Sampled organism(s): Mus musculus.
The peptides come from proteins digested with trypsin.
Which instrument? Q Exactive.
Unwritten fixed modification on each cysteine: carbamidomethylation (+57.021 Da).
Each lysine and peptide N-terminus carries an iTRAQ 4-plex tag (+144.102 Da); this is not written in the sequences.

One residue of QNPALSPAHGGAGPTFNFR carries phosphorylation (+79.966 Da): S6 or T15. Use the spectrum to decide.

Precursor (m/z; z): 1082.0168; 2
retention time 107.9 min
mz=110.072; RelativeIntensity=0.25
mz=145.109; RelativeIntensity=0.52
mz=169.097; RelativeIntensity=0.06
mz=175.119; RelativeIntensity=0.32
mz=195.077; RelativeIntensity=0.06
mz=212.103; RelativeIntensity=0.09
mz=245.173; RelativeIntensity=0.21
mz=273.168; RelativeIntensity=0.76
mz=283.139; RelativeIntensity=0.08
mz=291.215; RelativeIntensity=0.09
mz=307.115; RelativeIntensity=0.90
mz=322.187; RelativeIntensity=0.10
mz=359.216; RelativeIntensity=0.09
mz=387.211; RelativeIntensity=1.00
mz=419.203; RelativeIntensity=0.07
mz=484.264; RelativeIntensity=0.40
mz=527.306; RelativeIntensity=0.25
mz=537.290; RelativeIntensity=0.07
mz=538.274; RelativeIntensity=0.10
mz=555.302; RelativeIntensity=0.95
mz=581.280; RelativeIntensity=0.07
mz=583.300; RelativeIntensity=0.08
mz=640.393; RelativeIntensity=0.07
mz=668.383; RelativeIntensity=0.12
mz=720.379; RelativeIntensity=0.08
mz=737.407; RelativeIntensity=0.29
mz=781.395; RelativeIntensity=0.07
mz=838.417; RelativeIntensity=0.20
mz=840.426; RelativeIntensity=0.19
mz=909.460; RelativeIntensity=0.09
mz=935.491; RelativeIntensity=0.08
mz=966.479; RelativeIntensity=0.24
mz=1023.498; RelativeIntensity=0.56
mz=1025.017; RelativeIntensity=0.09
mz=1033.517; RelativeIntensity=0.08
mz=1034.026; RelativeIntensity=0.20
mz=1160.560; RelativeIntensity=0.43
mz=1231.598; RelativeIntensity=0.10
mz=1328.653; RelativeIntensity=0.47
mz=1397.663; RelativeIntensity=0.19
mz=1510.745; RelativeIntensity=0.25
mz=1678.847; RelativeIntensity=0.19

The peptide is QNPALS[+79.9663]PAHGGAGPTFNFR, with the modification on S6. y10 at 1023.498, y11 at 1160.560 and y13 at 1328.653 can be explained by S6 but not by T15.

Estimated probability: 99%
Peak identities: imm. H at 110.072 | intact tag at 145.109 | int. PA at 169.097 | y1 at 175.119 | int. NP at 212.103 | a1 at 245.173 | b1 at 273.168 | int. NPA at 283.139 | y2 at 322.187 | a2 at 359.216 | b2 at 387.211 | y3-NH3 at 419.203 | b3 at 484.264 | a4 at 527.306 | b4-H2O at 537.290 | b4-NH3 at 538.274 | b4 at 555.302 | y4 at 583.300 | a5 at 640.393 | b5 at 668.383 | b6-H3PO4 at 737.407 | y6 at 781.395 | y7 at 838.417 | y8 at 909.460 | y9 at 966.479 | y10 at 1023.498 | y11 at 1160.560 | y12 at 1231.598 | y13 at 1328.653 | y14-H3PO4 at 1397.663 | y15-H3PO4 at 1510.745 | y17-H3PO4 at 1678.847